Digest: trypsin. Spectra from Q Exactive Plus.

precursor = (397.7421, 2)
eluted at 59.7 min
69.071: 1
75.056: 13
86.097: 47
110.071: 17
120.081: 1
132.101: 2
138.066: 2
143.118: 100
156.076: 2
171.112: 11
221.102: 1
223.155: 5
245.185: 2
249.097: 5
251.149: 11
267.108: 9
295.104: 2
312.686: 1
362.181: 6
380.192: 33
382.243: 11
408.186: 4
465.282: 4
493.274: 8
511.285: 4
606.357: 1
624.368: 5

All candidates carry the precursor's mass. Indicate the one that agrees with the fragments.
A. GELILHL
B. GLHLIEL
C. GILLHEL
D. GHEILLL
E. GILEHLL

Answer: E (GILEHLL).

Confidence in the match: strong
Other candidates: GIIEHLL - very weak
Fragment matches, taking the likeliest candidate: 143.12 = a2, 86.10 = imm. L/I, 380.19 = LEH internal, 110.07 = imm. H, 251.15 = HL internal, 171.11 = b2, 382.24 = y3, 267.11 = EH internal, 493.27 = y4-H2O, 362.18 = LEH-H2O internal, 249.10 = EH-H2O internal, 624.37 = y5, 223.16 = HL-CO internal, 511.29 = y4, 132.10 = y1, 245.19 = y2, 312.69 = y5(2+), 606.36 = y5-H2O